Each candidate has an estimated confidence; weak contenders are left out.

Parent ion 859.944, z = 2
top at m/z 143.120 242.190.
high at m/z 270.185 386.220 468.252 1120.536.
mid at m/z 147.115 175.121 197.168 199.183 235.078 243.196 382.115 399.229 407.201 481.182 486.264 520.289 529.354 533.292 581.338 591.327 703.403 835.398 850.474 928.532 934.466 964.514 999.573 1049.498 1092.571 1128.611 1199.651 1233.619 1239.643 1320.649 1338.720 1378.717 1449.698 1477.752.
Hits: {"[Carbamidomethyl]-LVESIADVDEAIMEK": "leaning, 65%"}
Interpreted peaks: a(1) at 143.12, y(1) at 147.12, a(2) at 242.19, b(2) at 270.19, b(3) at 399.23, y(3) at 407.20, b(4)-18 at 468.25, b(4) at 486.26, y(4) at 520.29, b(5)-18 at 581.34, y(5) at 591.33, y(7) at 835.40, y(8) at 934.47, y(9) at 1049.50, y(10) at 1120.54, y(11) at 1233.62, y(12) at 1320.65, y(13) at 1449.70

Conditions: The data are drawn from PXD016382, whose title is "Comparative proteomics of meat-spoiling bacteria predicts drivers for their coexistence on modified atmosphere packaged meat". Digestion protease: trypsin. Spectra from Q Exactive HF-X, fragmentation method HCD.